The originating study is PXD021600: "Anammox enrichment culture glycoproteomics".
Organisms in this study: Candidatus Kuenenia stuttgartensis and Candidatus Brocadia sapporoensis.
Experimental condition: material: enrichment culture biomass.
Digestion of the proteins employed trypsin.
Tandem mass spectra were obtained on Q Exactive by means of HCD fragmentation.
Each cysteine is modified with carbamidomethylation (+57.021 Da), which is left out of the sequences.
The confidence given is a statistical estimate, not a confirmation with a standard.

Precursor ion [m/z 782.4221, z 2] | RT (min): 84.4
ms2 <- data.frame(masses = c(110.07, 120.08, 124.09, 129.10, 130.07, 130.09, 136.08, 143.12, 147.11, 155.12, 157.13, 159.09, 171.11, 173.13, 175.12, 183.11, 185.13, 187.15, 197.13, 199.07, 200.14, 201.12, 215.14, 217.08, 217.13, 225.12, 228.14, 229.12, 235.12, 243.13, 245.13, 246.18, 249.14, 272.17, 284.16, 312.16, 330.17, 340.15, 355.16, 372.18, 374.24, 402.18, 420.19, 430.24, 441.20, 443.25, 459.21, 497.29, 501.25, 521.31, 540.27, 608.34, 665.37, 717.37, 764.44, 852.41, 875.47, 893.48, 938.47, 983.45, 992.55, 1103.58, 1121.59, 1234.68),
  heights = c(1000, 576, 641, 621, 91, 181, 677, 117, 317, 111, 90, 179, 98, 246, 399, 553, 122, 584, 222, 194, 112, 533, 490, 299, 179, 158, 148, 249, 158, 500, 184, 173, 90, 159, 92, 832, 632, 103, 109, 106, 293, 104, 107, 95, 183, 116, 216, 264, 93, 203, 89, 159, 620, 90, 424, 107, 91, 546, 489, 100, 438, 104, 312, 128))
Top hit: LSELEVEVGSFGAVK (confidence 0.99)
Calculated monoisotopic mass: 1562.8192 Da
Precursor mass error: +6.7 ppm
Explained intensity: 61%
Bonds covered: 12 of 14
Neutral mass: 1562.830 Da
Order not fixed by the main ion series: L1-S2, G12-A13
Explained peaks: [(120.08, "Imm-F"), (129.10, "y1-H2O"), (130.09, "y1-NH3"), (143.12, "int(AV-CO)"), (147.11, "y1"), (171.11, "int(AV)"), (173.13, "a2"), (183.11, "b2-H2O"), (199.07, "int(SE-H2O)"), (201.12, "b2"), (215.14, "int(EL-CO)"), (217.08, "int(SE)"), (225.12, "int(EL-H2O)"), (228.14, "int(GAV)"), (229.12, "int(EV)"), (243.13, "int(EL)"), (246.18, "y2"), (312.16, "b3-H2O"), (330.17, "b3"), (372.18, "int(ELE)"), (374.24, "y4"), (443.25, "b4"), (459.21, "int(SELE)"), (521.31, "y5"), (608.34, "y6"), (665.37, "y7"), (717.37, "y14-NH3 2+"), (764.44, "y8"), (875.47, "y9-H2O"), (893.48, "y9"), (992.55, "y10"), (1103.58, "y11-H2O"), (1121.59, "y11"), (1234.68, "y12")]